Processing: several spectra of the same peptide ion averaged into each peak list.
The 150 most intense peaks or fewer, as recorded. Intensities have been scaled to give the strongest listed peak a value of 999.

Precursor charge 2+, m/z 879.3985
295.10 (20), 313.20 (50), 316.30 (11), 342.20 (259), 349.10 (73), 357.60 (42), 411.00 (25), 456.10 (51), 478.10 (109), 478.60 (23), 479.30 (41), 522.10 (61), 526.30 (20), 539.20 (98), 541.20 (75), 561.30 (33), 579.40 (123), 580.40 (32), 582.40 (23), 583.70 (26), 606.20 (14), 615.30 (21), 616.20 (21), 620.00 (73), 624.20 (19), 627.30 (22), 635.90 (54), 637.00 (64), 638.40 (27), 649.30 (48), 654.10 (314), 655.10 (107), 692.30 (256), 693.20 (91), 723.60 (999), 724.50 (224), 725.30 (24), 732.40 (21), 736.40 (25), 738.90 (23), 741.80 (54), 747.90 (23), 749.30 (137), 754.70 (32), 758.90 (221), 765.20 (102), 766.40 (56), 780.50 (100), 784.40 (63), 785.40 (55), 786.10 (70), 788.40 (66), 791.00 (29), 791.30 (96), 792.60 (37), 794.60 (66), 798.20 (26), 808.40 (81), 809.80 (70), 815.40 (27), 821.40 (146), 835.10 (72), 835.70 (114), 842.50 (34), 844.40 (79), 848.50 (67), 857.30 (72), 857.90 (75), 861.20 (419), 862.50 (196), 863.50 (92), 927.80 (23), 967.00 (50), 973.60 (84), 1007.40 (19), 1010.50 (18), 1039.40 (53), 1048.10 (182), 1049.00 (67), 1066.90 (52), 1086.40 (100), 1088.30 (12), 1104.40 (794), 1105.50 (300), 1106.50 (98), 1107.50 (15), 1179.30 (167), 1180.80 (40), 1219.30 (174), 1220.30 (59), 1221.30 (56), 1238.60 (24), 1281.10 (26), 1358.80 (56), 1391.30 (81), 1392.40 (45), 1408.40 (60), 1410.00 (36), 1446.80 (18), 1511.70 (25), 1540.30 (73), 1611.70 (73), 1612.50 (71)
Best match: Q[Gln->pyro-Glu]SNPEDPESVLTEMAK - confident
Modified residues: cyclisation to pyroglutamate on Q1 | Calculated monoisotopic mass: 1756.7825 Da | Explained intensity: 51% | Bond coverage: 11 of 15 | Order not shown by the fragments: Q1-S2, P4-E5, E8-S9, M14-A15
Interpreted peaks: 723.60 y13^2+; 1104.40 y10; 861.20 y8-NH3; 654.10 b6; 1105.50 y10 M+1; 692.30 y6; 1219.30 y11; 1179.30 b11; 579.40 y5; 478.10 y4; 655.10 b6 M+1; 780.50 y14^2+; 1086.40 y10-H2O; 539.20 b5; 791.30 y7; 693.20 y6 M+1; 1391.30 b13-H2O; 349.10 y3; 1611.70 b15; 1612.50 b15 M+1; 637.00 b6-NH3; 522.10 b5-NH3; 1220.30 y11 M+1; 580.40 y5 M+1; 295.10 b3-H2O; 1007.40 y9

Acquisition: Sample organism: Escherichia coli. Fragmentation technique: CID. Fragment tolerance: 0.5 m/z.